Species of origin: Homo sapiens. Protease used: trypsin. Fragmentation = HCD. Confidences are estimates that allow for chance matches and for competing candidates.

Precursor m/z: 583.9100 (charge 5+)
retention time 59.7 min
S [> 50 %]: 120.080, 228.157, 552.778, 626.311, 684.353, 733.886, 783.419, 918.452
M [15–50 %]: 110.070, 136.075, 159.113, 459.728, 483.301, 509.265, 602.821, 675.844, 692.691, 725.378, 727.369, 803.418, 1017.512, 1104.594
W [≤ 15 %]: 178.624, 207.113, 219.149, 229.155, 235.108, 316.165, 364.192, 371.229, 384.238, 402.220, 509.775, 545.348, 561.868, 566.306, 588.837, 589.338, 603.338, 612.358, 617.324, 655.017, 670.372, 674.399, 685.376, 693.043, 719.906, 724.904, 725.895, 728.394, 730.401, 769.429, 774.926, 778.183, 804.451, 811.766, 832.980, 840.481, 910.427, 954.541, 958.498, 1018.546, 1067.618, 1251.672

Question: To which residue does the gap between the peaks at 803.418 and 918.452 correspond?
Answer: Observed difference: 115.034. Matching residue: aspartate (D). Residue mass: 115.027.

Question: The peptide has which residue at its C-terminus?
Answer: Lysine (K)

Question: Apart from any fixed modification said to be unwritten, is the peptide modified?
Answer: Negative.

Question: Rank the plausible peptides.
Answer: AGRVVEDLINHYVVVFSVDEEELRK - very strong

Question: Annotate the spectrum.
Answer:
m/z 803.418: y6
m/z 402.220: y6++
m/z 918.452: y7
m/z 459.728: y7++
m/z 1017.512: y8
m/z 509.265: y8++
m/z 552.778: y9++
m/z 626.311: y10++
m/z 675.844: y11++
m/z 725.378: y12++
m/z 774.926: y13++
m/z 692.691: y17+++
m/z 384.238: b4
m/z 483.301: b5
m/z 727.369: b7
m/z 364.192: b7++
m/z 602.821: b11++
m/z 684.353: b12++
m/z 733.886: b13++
m/z 783.419: b14++
m/z 207.113: int FS-CO
m/z 235.108: int FS
m/z 110.070: immonium H
m/z 120.080: immonium F
m/z 136.075: immonium Y

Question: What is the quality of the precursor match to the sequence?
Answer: With a calculated m/z of 583.9111, the error comes to -1.8 ppm.

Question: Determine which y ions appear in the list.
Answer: y6, y7, y8, y9, y10, y11, y12, y13 and y17.